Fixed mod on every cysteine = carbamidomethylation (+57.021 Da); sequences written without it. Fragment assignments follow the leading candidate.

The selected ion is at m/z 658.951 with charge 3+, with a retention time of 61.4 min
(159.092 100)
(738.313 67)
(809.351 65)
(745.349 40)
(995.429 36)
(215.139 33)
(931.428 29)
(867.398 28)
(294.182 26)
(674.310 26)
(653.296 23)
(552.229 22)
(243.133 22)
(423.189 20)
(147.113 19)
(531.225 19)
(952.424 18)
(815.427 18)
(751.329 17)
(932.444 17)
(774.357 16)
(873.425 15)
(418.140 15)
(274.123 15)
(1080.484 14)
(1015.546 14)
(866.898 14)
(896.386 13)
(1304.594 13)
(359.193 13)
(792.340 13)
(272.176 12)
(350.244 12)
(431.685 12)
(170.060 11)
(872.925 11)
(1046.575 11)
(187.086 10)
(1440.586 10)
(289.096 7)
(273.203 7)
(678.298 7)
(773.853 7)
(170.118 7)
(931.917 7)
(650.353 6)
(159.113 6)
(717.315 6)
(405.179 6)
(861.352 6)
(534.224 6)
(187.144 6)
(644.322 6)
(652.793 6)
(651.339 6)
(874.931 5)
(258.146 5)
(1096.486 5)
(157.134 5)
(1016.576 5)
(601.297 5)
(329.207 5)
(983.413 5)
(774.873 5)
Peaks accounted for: y(1) +K 147.113, y(3) +M[Oxidation]E 423.189, y(4) +E 552.229, y(5) +W 738.313, y(6) +A 809.351, y(6)(2+) 405.179, y(7) +W 995.429, y(8) +T 1096.486, b(2) +IC 274.123, b(4) +QE 531.225, b(5) +F 678.298, b(6) +N 792.340, y(2)-18 258.146, y(3)-64 359.193, y(4)-18 534.224, y(6)-64 745.349, y(7)-64 931.428, b(7)-18 861.352, internal CQE 418.140, Imm-W 159.092
Peptide: ICQEFNSTWAWEM[Oxidation]EK, probability 99%
PTMs: oxidation on M13 | Chemical formula: C87H123N21O28S2 | Monoisotopic mass: 1973.8288 Da | Intensity explained: 49% | Backbone bonds with an ion: 11 of 14 | Protein's organism: Homo sapiens | Neutral mass: 1973.831 Da

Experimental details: Material from Homo sapiens was analysed. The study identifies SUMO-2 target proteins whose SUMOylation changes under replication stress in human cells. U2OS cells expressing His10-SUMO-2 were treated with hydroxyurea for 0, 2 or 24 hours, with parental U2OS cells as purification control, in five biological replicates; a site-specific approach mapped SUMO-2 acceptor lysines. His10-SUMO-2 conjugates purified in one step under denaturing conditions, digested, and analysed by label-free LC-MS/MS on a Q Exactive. Recorded for this sample: strain: U2OS; treatment: hydroxyurea; time: 24 h; extract: His10-SUMO-2 conjugate purification (denaturing). Proteins were digested with trypsin. The peptide ions were fragmented by HCD.